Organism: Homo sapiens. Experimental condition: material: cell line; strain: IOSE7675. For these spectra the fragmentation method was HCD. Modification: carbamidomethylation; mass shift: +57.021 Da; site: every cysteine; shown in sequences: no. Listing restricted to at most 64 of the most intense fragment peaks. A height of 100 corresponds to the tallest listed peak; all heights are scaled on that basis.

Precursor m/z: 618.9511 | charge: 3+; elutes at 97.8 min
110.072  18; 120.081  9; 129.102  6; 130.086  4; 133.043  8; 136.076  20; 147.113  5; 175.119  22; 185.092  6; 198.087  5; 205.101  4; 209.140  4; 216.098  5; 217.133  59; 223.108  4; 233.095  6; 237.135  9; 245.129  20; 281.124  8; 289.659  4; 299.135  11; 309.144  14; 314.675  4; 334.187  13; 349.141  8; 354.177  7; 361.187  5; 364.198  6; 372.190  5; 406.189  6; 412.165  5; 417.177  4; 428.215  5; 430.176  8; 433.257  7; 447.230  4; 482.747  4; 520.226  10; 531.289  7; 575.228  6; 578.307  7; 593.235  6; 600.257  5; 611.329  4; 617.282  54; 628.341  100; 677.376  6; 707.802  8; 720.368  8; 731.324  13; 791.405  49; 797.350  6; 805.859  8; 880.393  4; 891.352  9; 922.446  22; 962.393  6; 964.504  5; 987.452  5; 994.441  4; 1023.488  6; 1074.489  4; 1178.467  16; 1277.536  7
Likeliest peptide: PFPVHVSEACNPNACR 99%
Mods: only the fixed ones
Chemical formula: C78H119N25O24S2
Theoretical neutral mass: 1853.8301 Da
Precursor error: +0.7 ppm
Cleavages seen: 11 of 15
Protein match: Filamin-C (FLNC, Q14315)
Precursor neutral mass: 1853.831 Da
Explained peaks: y1+ 175.119, y3+ 406.189, y4+ 520.226, y5+ 617.282, y5++ 309.144, y6+ 731.324, y7+ 891.352, y8+ 962.393, y10+ 1178.467, y11+ 1277.536, y12++ 707.802, y14++ 805.859, b2+ 245.129, b5+ 578.307, b5++ 289.659, b6+ 677.376, b8++ 447.230, b9++ 482.747, y5-NH3+ 600.257, y14-NH3++ 797.350, a2+ 217.133, int. VH-CO 209.140, int. VH 237.135, int. PVH 334.187, int. PVHV 433.257, immonium H 110.072, immonium F 120.081, immonium C(cam) 133.043